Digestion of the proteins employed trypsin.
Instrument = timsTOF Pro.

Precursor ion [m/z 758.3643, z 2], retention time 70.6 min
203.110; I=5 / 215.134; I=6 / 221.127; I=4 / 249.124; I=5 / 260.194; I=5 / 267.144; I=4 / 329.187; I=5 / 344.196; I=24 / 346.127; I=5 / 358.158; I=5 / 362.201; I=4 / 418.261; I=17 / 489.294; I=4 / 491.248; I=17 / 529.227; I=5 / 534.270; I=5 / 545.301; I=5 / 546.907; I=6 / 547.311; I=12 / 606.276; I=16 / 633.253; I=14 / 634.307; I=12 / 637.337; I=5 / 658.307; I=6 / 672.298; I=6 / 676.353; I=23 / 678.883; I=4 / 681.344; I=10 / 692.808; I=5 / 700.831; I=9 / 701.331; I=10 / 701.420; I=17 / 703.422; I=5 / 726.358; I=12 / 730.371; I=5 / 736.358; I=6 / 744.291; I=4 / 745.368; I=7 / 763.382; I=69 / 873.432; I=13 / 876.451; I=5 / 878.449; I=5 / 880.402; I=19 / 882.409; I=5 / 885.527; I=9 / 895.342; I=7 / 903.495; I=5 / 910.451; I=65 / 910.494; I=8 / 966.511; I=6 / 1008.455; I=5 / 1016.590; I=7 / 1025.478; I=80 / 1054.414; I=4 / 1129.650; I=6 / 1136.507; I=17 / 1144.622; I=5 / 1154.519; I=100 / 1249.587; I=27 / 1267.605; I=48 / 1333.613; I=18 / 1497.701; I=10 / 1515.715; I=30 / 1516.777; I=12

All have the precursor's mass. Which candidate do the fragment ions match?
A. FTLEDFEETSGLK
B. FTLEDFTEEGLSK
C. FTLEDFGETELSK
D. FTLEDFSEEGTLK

(D)
Matched b and y ions per candidate: 11 for A, 10 for B, 10 for C and 14 for D.

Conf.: 0.99
Ion assignments: y2 = 260.194, y4 = 418.261, y5 = 547.311, y6 = 676.353, y7 = 763.382, y8 = 910.451, y9 = 1025.478, y10 = 1154.519, y11 = 1267.605, y11++ = 634.307, b2 = 249.124, b3 = 362.201, b4 = 491.248, b5 = 606.276, y7-H2O = 745.368, y9-NH3 = 1008.455, y10-H2O = 1136.507, y11-H2O = 1249.587, b3-H2O = 344.196, a2 = 221.127, parent = 1515.715, int SEE = 346.127, int LED = 358.158